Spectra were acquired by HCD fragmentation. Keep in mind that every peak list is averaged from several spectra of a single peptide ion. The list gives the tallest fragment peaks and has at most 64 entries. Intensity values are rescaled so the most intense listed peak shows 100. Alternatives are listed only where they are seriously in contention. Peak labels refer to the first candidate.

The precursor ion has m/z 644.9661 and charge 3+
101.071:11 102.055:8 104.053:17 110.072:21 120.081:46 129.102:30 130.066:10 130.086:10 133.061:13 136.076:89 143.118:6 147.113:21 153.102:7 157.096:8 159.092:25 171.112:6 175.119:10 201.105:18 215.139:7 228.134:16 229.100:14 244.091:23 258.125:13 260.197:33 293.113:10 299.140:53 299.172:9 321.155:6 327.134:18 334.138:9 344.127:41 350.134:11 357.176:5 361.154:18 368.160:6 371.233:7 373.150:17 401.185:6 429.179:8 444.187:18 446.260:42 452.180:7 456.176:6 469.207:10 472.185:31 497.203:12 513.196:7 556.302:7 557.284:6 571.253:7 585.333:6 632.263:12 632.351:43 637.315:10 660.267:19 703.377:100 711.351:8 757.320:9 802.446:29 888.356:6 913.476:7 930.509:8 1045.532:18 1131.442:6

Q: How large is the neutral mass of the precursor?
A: That works out to 1931.876 Da: (m/z − 1.00728) × 3.

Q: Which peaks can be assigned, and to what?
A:
imm Q	101.071
imm E	102.055
imm M	104.053
imm F	120.081
y1-H2O+	129.102
y1-NH3+	130.086
imm Y	136.076
int VA-CO	143.118
y1+	147.113
imm W	159.092
int VA	171.112
int PM-CO	201.105
int QV	228.134
int PM	229.100
int DQ	244.091
int AW	258.125
y2+	260.197
int YE	293.113
a2+	299.140
int QVA	299.172
b2+	327.134
int EGF	334.138
int PMD	344.127
int YEG	350.134
y3-H2O+	371.233
int WGE	373.150
int AWGE	444.187
y4+	446.260
b3+	456.176
int PMDQ	472.185
int YEGF	497.203
b4+	513.196
int PMDQV	571.253
a5+	632.263
y11++	637.315
b5+	660.267
y6+	703.377
b6+	757.320
y7+	802.446
b7+	888.356
y8-NH3+	913.476
y8+	930.509
y9+	1045.532
b9+	1131.442

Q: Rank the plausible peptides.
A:
#1 YYEGFPMDQVAWGEIK (confidence 0.99)

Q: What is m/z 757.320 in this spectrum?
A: Ion b6+ is the peak at m/z 757.320: the first 6 residues (YYEGFP), charge 1+.

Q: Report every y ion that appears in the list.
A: y1, y2, y4, y6, y7, y8, y9 and y11.